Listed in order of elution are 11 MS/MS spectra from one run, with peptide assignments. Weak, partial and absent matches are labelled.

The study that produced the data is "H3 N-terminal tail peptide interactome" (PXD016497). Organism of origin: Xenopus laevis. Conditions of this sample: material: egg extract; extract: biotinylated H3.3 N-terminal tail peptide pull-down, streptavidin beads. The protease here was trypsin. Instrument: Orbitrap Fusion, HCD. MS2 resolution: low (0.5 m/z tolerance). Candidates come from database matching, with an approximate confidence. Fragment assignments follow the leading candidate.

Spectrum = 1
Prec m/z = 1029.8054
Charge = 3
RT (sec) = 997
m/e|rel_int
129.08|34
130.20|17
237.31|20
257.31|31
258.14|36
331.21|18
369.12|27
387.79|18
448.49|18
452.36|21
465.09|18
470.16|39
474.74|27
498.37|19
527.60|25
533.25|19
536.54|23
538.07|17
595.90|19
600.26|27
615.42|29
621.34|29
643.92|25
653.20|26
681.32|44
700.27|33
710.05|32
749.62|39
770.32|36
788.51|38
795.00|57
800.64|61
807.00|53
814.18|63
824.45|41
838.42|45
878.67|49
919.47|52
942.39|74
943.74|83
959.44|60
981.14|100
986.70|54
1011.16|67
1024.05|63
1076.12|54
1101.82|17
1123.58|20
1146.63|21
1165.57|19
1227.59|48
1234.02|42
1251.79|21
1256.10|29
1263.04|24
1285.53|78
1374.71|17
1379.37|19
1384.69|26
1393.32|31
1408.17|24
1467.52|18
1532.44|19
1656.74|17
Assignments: none
Proposed sequence: unknown

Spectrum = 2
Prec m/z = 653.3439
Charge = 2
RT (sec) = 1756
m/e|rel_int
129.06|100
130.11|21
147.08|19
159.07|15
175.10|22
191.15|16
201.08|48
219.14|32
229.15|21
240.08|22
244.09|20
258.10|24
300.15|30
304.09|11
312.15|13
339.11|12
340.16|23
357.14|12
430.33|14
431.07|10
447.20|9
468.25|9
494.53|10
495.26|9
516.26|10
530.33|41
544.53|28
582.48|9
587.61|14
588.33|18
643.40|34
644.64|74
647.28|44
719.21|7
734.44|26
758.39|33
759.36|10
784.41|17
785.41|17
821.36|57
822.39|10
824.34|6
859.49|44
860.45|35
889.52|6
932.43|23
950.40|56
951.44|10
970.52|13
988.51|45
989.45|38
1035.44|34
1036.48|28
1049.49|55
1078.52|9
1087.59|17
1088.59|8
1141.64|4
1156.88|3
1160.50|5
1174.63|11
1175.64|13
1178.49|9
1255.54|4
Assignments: 147.08 y1+ +K, 530.33 y5+, 643.40 y6+ +I, 758.39 y7+ +D, 859.49 y8+ +T, 430.33 y8++, 988.51 y9+ +E, 495.26 y9++, 1087.59 y10+ +V, 544.53 y10++, 1174.63 y11+ +S, 219.14 b2+ +MS, 447.20 b4+ +VE, 129.06 y1-H2O+, 970.52 y9-H2O+, 201.08 b2-H2O+, 300.15 b3-H2O+, 1141.64 b11-H2O+, 191.15 a2+, 644.64 p-H2O++, 759.36 y7+ 13C, 1088.59 y10+ 13C
Proposed sequence: MSVETDIGGLRK (confident)

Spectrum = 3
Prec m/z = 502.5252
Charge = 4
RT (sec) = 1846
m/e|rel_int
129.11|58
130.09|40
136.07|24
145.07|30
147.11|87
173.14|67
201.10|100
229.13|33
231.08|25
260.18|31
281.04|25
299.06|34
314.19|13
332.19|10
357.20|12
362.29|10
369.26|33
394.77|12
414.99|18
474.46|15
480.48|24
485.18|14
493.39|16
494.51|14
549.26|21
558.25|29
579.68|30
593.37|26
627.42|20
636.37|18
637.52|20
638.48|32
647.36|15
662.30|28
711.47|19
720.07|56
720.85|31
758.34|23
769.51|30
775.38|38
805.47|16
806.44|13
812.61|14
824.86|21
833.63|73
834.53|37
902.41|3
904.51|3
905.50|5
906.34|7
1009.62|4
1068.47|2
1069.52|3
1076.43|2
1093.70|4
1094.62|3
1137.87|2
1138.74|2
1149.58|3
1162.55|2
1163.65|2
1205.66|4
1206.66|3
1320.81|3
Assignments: none
Proposed sequence: no reliable match

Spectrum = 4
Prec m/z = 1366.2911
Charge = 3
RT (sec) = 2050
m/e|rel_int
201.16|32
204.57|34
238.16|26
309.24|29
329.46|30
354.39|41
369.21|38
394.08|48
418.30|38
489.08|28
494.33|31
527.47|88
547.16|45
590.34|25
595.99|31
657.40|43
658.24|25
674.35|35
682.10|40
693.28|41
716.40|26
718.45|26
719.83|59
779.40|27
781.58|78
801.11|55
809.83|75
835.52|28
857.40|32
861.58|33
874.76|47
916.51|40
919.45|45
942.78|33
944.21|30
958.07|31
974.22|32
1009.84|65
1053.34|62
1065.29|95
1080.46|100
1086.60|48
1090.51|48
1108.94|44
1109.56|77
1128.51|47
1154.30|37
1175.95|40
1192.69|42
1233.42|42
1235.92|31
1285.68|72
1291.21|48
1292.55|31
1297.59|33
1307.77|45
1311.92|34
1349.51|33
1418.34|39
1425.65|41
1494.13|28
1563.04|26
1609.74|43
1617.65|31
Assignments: 418.30 y4+, 489.08 y5+ +A, 657.40 y7+ +PA, 329.46 y7++, 1080.46 y11+, 1175.95 b22++, 309.24 b3-NH3+, 201.16 a2+
Proposed sequence: VEPPKEEQSNEQNGPVDGNTNSQGPPGTEPNPDPAAAEAK (tentative)

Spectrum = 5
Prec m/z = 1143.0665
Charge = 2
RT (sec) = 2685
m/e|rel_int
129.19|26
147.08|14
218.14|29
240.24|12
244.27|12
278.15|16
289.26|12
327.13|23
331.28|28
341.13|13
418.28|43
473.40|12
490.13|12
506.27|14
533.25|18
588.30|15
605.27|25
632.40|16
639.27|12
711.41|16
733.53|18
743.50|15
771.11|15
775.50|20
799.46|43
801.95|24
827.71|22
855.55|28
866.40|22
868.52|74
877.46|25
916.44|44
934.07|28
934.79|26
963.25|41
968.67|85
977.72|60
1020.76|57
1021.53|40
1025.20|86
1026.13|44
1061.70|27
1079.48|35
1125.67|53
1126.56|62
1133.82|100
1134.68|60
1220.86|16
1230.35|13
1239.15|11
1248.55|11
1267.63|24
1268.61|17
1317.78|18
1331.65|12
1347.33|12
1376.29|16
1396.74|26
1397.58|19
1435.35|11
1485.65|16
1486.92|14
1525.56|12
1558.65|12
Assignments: none
Proposed sequence: no reliable match

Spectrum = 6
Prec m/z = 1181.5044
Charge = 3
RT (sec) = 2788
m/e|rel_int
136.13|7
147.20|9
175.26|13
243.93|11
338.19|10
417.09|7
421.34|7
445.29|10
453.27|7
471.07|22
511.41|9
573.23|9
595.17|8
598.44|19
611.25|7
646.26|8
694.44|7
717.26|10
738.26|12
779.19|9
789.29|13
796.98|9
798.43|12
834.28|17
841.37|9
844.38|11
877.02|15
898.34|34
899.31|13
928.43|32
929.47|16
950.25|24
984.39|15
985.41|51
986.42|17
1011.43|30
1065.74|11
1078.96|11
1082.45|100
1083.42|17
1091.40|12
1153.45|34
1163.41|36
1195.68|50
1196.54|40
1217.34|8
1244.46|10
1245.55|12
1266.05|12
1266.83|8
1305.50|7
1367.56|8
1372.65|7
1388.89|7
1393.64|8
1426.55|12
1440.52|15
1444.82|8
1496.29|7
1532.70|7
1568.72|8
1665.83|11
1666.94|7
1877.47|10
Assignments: 175.26 y1+ +R, 453.27 y3+ +YD, 717.26 y5+ +TY, 928.43 y7+ +PN, 985.41 y8+ +G, 1195.68 y10+ +PL, 598.44 y10++, 1568.72 y13+ +EED, 1665.83 y14+ +P, 1305.50 y23++, 445.29 b4+, 573.23 b5+ +K, 789.29 b7+ +TD, 1244.46 b12-H2O+, 1245.55 b12-NH3+, 1372.65 b13-H2O+, 417.09 a4+, 646.26 a6+, 136.13 immonium Y, 929.47 y7+ 13C, 986.42 y8+ 13C, 1196.54 y10+ 13C, 1666.94 y14+ 13C
Proposed sequence: EGEEKTDSGVETQNSDGNPEEDPLGPNTYYDR (fairly confident)

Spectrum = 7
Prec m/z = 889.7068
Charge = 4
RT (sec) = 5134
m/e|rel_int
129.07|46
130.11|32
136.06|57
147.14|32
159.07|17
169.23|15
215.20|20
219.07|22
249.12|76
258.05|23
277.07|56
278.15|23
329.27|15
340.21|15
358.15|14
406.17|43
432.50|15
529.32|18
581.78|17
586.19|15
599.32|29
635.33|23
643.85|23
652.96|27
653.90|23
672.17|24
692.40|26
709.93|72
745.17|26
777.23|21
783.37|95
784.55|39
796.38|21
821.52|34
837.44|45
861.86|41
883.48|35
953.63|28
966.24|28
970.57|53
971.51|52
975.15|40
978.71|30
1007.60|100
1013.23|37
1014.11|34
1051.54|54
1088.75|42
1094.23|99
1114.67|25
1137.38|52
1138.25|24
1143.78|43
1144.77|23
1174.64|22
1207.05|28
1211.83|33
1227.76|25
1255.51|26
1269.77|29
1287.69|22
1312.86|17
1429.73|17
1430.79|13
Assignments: 147.14 y1+ +K, 883.48 y8+, 970.57 y9+ +S, 1269.77 y11+ +WI, 635.33 y11++, 652.96 y17+++, 1007.60 y18++ +G, 672.17 y18+++, 709.93 y19+++ +L, 1255.51 y23++, 837.44 y23+++, 1312.86 y24++ +D, 975.15 y27+++ +GLK, 1013.23 y28+++ +D, 277.07 b2+ +LY, 406.17 b3+ +E, 1429.73 b13+, 1143.78 b21++, 1137.38 b31+++, 129.07 y1-H2O+, 258.05 y2-H2O+, 249.12 a2+, 1094.23 b30+++ or y30+++, 136.06 immonium Y, 159.07 immonium W, 1430.79 b13+ 13C
Proposed sequence: LYELDGLKDGPIDLGPCKEDDWISAARPVIEK (confident)

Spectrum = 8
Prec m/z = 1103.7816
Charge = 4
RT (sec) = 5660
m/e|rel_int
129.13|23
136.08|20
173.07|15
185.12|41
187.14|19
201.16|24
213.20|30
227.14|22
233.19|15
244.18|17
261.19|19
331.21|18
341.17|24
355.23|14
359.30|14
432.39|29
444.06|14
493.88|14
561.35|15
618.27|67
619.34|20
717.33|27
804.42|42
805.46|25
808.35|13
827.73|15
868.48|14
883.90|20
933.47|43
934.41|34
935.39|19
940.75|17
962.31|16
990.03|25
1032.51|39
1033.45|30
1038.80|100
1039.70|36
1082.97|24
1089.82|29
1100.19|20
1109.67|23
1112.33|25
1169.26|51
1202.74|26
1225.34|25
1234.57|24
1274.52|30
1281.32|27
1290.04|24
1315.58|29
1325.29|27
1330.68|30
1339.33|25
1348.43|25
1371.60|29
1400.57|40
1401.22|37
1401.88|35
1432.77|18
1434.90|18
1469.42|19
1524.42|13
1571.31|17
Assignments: none
Proposed sequence: unassigned

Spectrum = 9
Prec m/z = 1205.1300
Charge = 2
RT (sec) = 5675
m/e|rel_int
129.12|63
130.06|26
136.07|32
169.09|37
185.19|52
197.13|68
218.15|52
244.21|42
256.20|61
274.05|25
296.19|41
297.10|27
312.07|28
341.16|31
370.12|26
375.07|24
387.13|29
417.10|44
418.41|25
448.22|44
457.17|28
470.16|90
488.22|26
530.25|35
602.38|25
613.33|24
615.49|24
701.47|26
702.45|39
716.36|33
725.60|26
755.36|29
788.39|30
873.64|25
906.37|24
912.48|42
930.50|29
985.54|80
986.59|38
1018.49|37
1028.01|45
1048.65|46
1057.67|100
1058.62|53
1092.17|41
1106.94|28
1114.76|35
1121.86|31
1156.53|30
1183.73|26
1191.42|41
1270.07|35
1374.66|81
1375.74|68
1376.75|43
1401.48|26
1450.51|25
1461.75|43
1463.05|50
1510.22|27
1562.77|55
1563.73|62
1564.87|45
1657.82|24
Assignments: 417.10 y4+, 530.25 y5+ +L, 985.54 y10+, 1114.76 y11+ +E, 1374.66 y13+ +PY, 1461.75 y14+ +S, 1562.77 y15+ +T, 387.13 b4+, 488.22 b5+ +T, 129.12 y1-H2O+, 370.12 b4-NH3+, 470.16 b5-H2O+, 930.50 b9-H2O+, 244.21 a3+, 136.07 immonium Y, 986.59 y10+ 13C, 1375.74 y13+ 13C, 1563.73 y15+ 13C
Proposed sequence: ISADTIFVTSPYEPTSGILGVNK (fairly confident)

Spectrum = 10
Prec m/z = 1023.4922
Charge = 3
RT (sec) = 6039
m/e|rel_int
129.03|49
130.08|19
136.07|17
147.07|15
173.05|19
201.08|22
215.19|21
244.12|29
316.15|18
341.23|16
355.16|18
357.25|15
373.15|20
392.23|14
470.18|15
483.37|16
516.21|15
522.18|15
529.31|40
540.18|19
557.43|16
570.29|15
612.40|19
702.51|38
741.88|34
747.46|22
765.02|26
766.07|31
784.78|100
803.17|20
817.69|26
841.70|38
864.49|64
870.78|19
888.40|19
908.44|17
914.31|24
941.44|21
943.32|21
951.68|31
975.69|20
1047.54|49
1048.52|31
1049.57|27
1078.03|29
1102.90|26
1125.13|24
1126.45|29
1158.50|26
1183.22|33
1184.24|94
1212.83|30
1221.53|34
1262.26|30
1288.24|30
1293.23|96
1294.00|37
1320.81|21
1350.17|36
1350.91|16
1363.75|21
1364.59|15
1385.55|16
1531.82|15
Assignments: none
Proposed sequence: unidentified

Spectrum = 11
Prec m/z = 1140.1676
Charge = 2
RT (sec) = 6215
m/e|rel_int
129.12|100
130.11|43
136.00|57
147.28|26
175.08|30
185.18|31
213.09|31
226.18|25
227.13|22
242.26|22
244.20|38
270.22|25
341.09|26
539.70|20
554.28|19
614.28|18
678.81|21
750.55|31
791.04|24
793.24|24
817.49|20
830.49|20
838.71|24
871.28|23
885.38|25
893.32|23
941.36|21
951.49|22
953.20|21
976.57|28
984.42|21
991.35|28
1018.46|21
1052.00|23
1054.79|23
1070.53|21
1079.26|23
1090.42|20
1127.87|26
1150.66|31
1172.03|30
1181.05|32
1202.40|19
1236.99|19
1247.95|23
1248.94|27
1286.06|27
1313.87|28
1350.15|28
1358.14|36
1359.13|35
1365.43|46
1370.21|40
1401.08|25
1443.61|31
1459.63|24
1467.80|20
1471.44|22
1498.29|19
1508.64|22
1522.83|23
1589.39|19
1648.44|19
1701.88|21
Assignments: none
Proposed sequence: no reliable match